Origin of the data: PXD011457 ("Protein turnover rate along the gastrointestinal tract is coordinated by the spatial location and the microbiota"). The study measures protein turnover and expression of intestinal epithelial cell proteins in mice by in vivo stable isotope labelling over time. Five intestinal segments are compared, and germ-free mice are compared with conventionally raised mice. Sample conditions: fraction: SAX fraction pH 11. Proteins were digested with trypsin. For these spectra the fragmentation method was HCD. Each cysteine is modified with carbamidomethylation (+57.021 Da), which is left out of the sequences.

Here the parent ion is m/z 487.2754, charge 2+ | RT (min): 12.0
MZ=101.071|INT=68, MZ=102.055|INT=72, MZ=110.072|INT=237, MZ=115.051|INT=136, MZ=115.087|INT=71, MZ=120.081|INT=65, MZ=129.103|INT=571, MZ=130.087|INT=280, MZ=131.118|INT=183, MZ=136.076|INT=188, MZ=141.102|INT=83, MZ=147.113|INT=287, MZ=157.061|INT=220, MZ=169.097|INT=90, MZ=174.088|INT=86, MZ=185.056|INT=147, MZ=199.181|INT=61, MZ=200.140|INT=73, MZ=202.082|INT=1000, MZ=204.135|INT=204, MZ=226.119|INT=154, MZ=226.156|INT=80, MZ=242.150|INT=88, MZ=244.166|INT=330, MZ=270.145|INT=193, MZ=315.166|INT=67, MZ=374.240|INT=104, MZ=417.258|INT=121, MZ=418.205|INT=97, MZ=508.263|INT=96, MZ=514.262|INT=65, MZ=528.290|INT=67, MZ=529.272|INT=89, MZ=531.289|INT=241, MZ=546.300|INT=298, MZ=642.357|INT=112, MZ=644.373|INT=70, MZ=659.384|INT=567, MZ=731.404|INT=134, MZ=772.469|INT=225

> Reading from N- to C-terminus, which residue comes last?
That is lysine (K).

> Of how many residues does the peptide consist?
8 residues long.

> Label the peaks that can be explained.
147.113 (y1+), 417.258 (y3+), 546.300 (y4+), 659.384 (y5+), 772.469 (y6+), 202.082 (b2+), 315.166 (b3+), 129.103 (y1-H2O+), 130.087 (y1-NH3+), 528.290 (y4-H2O+), 529.272 (y4-NH3+), 642.357 (y5-NH3+), 185.056 (b2-NH3+), 174.088 (a2+), 102.055 (immonium E)

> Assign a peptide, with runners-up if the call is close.
SNILERNK - high

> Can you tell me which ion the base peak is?
At m/z 202.082: b2+, corresponding to the first 2 residues (SN), charge 1+.

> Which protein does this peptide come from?
Macrophage-capping protein (Capg, P24452), residues 184 to 191.

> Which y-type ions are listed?
y1, y3, y4, y5 and y6.